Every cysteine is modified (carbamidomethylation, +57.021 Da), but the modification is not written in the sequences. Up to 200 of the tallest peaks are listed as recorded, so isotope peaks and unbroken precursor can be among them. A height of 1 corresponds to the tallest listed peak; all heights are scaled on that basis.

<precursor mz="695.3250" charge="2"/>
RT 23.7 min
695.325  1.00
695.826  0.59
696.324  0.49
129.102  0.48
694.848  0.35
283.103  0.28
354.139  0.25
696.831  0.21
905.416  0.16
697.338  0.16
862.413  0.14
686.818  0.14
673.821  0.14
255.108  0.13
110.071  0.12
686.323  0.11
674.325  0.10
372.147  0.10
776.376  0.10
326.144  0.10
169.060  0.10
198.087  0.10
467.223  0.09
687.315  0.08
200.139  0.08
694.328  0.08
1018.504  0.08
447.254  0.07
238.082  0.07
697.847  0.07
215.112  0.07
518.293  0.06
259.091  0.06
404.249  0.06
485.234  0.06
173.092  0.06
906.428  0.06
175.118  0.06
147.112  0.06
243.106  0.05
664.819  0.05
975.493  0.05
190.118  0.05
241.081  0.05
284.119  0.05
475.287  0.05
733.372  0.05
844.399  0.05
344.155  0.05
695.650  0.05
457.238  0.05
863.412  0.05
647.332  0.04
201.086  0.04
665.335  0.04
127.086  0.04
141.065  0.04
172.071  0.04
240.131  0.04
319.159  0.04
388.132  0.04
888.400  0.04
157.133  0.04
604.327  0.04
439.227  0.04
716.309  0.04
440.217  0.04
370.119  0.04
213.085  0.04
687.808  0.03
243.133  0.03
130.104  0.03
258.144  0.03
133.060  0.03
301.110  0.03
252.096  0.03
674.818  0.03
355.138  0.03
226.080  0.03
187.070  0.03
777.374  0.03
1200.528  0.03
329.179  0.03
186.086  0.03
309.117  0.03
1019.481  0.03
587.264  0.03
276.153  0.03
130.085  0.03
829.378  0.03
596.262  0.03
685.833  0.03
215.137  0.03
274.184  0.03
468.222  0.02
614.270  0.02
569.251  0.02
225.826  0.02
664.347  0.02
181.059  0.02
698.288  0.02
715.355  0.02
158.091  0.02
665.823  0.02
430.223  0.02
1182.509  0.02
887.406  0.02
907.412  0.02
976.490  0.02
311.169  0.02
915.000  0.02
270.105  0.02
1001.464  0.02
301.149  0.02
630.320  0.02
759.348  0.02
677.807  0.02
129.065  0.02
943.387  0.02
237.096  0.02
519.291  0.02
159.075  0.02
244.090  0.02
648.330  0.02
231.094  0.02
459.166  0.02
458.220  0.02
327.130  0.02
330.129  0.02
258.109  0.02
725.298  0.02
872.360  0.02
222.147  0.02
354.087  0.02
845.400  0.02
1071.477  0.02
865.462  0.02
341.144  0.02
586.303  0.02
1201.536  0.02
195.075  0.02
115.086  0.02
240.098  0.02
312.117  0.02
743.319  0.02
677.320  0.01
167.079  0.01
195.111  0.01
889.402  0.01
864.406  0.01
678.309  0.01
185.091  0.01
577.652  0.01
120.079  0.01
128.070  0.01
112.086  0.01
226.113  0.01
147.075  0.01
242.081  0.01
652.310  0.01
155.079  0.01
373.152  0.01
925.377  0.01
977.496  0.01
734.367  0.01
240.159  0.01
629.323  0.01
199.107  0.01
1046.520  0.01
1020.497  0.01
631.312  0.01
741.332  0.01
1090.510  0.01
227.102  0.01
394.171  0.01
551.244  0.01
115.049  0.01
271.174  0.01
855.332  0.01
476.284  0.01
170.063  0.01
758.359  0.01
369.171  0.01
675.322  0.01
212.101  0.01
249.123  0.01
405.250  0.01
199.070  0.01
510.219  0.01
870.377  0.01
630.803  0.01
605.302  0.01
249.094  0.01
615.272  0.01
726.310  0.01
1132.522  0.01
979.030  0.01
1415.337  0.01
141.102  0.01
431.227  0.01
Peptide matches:
1) EGGGAIEEEAK[Carbamyl]EK | 0.85
Mods: carbamylation on K11
Formula: C56H92N16O25
Error: -4.7 ppm
Explained intensity: 55%
Bonds covered: 12 of 12
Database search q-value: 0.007
Protein match: SWI/SNF complex subunit SMARCC2 (SMARCC2, Q8TAQ2)
Species: Homo sapiens
Precursor neutral mass: 1388.635 Da
Order not shown by the fragments: none
Peaks accounted for: 147.11 y_1 | 276.15 y_2 | 447.25 y_3 | 518.29 y_4 | 647.33 y_5 | 776.38 y_6 | 905.42 y_7 | 1018.50 y_8 | 630.80 y_12 2+ | 187.07 b_2 | 244.09 b_3 | 301.11 b_4 | 372.15 b_5 | 485.23 b_6 | 614.27 b_7 | 743.32 b_8 | 872.36 b_9 | 943.39 b_10 | 129.10 y_1-H2O | 130.09 y_1-NH3 | 258.14 y_2-H2O | 430.22 y_3-NH3 | 629.32 y_5-H2O | 630.32 y_5-NH3 | 758.36 y_6-H2O | 759.35 y_6-NH3 | 887.41 y_7-H2O | 888.40 y_7-NH3 | 1001.46 y_8-NH3 | 169.06 b_2-H2O | 226.08 b_3-H2O | 283.10 b_4-H2O | 354.14 b_5-H2O | 467.22 b_6-H2O | 596.26 b_7-H2O | 725.30 b_8-H2O | 925.38 b_10-H2O | 159.08 a_2 | 344.16 a_5 | 457.24 a_6 | 686.32 prec-H2O 2+ | 686.82 prec-NH3 2+ | 695.33 prec 2+ | 172.07 internal-GGG | 186.09 internal-GGA | 243.11 internal-GGGA | 312.12 internal-EEA-H2O | 330.13 internal-EEA | 370.12 internal-EEE-H2O | 388.13 internal-EEE | 459.17 internal-EEEA | 130.10 y_1-H2O iso1 | 170.06 b_2-H2O iso1 | 373.15 b_5 iso1 | 431.23 y_3-NH3 iso1 | 468.22 b_6-H2O iso1 | 615.27 b_7 iso1 | 648.33 y_5 iso1 | 687.32 prec-NH3 2+ iso1 | 695.83 prec 2+ iso1 | 696.32 prec 2+ iso2 | 696.83 prec 2+ iso3 | 777.37 y_6 iso1 | 889.40 y_7-NH3 iso1

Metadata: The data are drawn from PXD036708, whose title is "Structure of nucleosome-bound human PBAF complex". Sample from Homo sapiens. Experimental condition: strain: Expi293F; material: purified recombinant PBAF complex bound to acetylated nucleosome; treatment: DSS cross-linking with ADP-BeF3. Proteins were subjected to digestion with trypsin. Fragmentation: HCD; instrument: Q Exactive.